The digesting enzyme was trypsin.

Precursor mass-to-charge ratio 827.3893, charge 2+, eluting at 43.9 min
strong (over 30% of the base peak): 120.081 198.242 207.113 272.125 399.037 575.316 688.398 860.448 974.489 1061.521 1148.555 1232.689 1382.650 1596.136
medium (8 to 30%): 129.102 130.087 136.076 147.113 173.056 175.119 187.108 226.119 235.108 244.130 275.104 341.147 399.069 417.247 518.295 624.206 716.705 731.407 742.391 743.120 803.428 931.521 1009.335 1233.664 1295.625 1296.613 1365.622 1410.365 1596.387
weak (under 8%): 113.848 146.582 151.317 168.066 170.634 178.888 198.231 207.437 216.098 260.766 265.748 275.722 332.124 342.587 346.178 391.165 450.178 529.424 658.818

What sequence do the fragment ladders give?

For precursor m/z 827.3893 and charge 2+: neutral mass 1652.764 Da.

From a start of water plus a proton (19.018), the y ions read from the C-terminal end:
y1 147.113: +128.095 = K
y 417.247: +270.134 = a gap that fits N + R (order open)
y 518.295: +101.048 = T
y 575.316: +57.021 = G
y 688.398: +113.082 = L/I
y 803.428: +115.030 = D
y 860.448: +57.020 = G
y 974.489: +114.041 = N
y 1061.521: +87.032 = S
y 1148.555: +87.034 = S
y 1295.625: +147.070 = F
y 1382.650: +87.025 = S
What remains between the final y ion and the whole peptide (MH+)? 271.12 = a gap that fits D + R (order open)

b series | from N-terminus | start H+ (1.007):
b2 173.056: +172.049 = a gap that fits D + G (order open)
b3 272.125: +99.069 = V

Together the steps give [172.049 Da]VSFSSNGDLGT[270.134 Da]K, with each open stretch written as its mass. Mass does not tell L from I, so L stands for either.

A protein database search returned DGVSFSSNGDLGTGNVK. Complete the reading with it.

172.049 = DG (calculated 172.048)
270.134 = GNV (calculated 270.133)
Whole peptide: calculated 1652.764 Da, measured 1652.764.

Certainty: 99%
Peak assignments:
ion	m/z
imm(F)	120.081
y1-H2O	129.102
y1-NH3	130.087
y1	147.113
b2	173.056
VS internal	187.108
SF-CO internal	207.113
GTG internal	216.098
SF internal	235.108
a3	244.130
b3	272.125
b4-H2O	341.147
y4	417.247
y5	518.295
y6	575.316
y7	688.398
y8	803.428
y9	860.448
y10	974.489
y11	1061.521
y12	1148.555
y13	1295.625
y14-NH3	1365.622
y14	1382.650